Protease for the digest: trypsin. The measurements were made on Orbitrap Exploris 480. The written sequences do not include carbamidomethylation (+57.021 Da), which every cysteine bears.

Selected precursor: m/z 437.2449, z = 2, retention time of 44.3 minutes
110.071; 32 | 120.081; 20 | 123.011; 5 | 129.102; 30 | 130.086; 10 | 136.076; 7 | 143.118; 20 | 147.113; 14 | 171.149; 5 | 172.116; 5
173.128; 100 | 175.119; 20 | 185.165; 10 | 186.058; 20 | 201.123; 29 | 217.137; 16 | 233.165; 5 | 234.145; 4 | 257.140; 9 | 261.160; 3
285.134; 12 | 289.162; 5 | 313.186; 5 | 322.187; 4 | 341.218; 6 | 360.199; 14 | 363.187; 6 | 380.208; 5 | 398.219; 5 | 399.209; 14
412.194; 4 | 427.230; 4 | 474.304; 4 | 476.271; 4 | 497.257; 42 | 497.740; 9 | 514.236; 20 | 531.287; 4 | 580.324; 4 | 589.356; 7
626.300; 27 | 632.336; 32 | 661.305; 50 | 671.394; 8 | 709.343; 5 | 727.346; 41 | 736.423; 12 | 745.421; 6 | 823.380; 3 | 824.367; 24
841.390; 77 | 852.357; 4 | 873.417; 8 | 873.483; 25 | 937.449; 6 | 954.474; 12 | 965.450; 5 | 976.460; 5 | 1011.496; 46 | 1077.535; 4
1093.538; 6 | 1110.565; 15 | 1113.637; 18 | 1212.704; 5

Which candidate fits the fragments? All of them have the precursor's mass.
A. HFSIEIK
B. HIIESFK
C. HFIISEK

The answer is C. b and y ion matches: 4 for A, 2 for B and 7 for C.

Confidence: almost certain
Fragment matches: 110.071 (immonium H), 120.081 (immonium F), 129.102 (y_1-H2O), 130.086 (y_1-NH3), 147.113 (y_1), 257.140 (a_2), 285.134 (b_2), 360.199 (y_6-NH3 2+), 363.187 (y_3), 380.208 (b_3-H2O), 398.219 (b_3), 476.271 (y_4), 580.324 (b_5-H2O), 589.356 (y_5), 736.423 (y_6), 873.483 (prec)